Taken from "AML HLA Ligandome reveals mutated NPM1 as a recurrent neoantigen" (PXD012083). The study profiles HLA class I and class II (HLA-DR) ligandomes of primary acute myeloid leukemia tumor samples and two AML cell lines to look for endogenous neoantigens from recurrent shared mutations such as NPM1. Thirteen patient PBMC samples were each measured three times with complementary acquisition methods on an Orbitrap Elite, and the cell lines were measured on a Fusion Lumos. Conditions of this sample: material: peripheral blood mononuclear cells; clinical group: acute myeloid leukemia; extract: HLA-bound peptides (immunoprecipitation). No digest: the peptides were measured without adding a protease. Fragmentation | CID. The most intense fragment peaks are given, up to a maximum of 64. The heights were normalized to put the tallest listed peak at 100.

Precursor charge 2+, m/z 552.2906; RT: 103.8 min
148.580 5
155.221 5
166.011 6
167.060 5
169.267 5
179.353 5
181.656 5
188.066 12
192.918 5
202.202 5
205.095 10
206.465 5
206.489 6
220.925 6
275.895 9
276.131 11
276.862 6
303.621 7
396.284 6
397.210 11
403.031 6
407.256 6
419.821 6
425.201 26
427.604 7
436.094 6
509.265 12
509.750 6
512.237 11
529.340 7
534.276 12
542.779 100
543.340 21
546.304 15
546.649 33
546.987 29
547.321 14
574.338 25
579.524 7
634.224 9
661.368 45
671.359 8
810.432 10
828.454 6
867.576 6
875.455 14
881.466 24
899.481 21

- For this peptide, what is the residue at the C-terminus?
  W, tryptophan.

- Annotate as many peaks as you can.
  205.095 -> y1+, 276.131 -> y2+, 425.201 -> b4-H2O+, 512.237 -> b5-H2O+, 574.338 -> y5+, 661.368 -> y6+, 810.432 -> b8-H2O+, 828.454 -> b8+, 875.455 -> y8+, 881.466 -> b9-H2O+, 899.481 -> b9+

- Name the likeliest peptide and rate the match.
  EVDVSGKIAW (firm)

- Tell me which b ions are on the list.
  b8 and b9.

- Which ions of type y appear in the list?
  y1, y2, y5, y6 and y8.